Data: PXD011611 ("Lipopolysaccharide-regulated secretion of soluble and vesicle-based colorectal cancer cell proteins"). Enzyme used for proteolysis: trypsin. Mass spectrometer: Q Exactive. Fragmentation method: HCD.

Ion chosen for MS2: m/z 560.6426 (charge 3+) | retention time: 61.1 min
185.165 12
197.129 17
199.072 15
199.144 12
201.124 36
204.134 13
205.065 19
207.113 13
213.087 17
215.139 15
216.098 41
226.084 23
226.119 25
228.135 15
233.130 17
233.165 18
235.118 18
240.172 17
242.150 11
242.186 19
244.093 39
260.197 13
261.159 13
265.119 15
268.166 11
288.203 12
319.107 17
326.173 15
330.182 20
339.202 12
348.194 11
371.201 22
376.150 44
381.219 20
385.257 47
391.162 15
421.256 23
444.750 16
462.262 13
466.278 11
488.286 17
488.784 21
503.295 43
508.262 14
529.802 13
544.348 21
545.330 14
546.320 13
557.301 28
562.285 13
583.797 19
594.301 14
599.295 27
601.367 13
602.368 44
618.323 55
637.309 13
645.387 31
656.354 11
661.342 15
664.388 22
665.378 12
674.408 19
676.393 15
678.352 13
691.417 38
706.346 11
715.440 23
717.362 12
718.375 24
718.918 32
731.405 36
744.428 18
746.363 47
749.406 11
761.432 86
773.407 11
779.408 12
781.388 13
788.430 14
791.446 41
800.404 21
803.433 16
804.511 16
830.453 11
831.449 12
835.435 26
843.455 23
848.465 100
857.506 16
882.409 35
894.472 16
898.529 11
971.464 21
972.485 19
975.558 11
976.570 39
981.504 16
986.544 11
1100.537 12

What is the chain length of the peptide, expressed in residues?
15 residues in total.

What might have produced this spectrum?
NEFSILKSPGSVVFR (99%)

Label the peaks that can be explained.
{"848.47": "y8+", "761.43": "y7+", "503.30": "y4-NH3+", "216.10": "a2+", "244.09": "b2+", "718.92": "y13++", "645.39": "y12++", "226.08": "b2-H2O+", "421.26": "y3+", "488.78": "y9++", "330.18": "internal-FSI-H2O", "381.22": "y7++", "391.16": "b3+", "545.33": "y10++", "831.45": "y8-H2O+ isotope", "830.45": "y8-H2O+", "348.19": "internal-FSI"}

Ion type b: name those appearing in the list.
b2 and b3.

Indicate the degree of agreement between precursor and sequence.
Calculated m/z 560.6420 implies an error of +1.0 ppm.

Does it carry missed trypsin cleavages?
Yes; the enzyme missed 1, after K7.

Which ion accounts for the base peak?
m/z 848.465 is identified as y8+, representing the last 8 residues (SPGSVVFR), charge 1+.